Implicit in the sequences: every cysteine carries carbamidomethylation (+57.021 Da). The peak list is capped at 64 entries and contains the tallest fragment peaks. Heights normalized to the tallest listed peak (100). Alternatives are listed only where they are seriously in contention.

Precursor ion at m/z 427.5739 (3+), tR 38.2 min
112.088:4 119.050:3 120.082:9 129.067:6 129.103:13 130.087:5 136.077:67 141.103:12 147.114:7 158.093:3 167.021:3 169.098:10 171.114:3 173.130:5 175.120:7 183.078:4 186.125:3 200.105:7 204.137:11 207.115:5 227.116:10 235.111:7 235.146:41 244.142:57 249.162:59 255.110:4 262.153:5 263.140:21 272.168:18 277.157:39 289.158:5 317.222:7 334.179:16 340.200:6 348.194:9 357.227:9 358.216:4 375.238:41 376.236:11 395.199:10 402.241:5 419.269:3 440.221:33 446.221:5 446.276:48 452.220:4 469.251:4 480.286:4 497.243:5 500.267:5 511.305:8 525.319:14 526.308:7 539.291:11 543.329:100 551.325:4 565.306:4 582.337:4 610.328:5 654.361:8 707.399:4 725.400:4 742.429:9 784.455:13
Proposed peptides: {"YIYVAQPALSR": 0.99}
Formula: C60H93N15O16
Calculated monoisotopic mass: 1279.6925 Da
Explained intensity: 75%
Backbone bonds with an ion: 9 of 10
Protein's organism: Homo sapiens
Precursor neutral mass: 1279.700 Da
Fragment annotation: 112.088 [immonium R-NH3]; 136.077 [immonium Y]; 141.103 [PA-CO internal]; 158.093 [y1-NH3]; 169.098 [PA internal]; 171.114 [VA internal]; 175.120 [y1]; 200.105 [AQ internal]; 235.146 [YV-CO internal]; 244.142 [y2-H2O]; 249.162 [a2]; 262.153 [y2]; 263.140 [YV internal]; 272.168 [y5 2+]; 277.157 [b2]; 334.179 [YVA internal]; 357.227 [y3-H2O]; 358.216 [y3-NH3]; 375.238 [y3]; 440.221 [b3]; 446.276 [y4]; 525.319 [y5-H2O]; 539.291 [b4]; 543.329 [y5]; 582.337 [a5]; 610.328 [b5]; 654.361 [y6-NH3]; 725.400 [y7-NH3]; 742.429 [y7]

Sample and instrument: Sample species: Homo sapiens. Protease used: trypsin. Acquired with HCD fragmentation.